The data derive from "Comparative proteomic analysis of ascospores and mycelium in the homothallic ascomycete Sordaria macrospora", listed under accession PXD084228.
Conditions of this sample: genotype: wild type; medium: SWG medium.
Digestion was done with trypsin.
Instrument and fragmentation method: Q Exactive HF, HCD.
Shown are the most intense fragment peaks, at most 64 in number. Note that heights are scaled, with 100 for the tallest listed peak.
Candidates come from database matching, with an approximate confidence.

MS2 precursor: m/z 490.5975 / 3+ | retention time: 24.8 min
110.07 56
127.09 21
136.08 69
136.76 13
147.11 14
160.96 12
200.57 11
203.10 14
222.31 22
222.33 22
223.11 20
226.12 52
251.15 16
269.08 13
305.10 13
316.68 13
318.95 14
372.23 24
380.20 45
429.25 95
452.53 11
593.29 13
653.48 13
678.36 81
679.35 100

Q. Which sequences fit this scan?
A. LEHINALSYGPQK (prob. 0.99)

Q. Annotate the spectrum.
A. 679.35 = y6+ | 429.25 = y4+ | 678.36 = b6+ | 136.08 = Y immonium | 110.07 = H immonium | 226.12 = internal PQ | 380.20 = b3+ | 372.23 = y3+ | 251.15 = internal HI | 147.11 = y1+

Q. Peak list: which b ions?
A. b3 and b6.

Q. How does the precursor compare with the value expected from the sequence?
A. The calculated m/z equals 490.5964; accordingly, the error equals +2.2 ppm.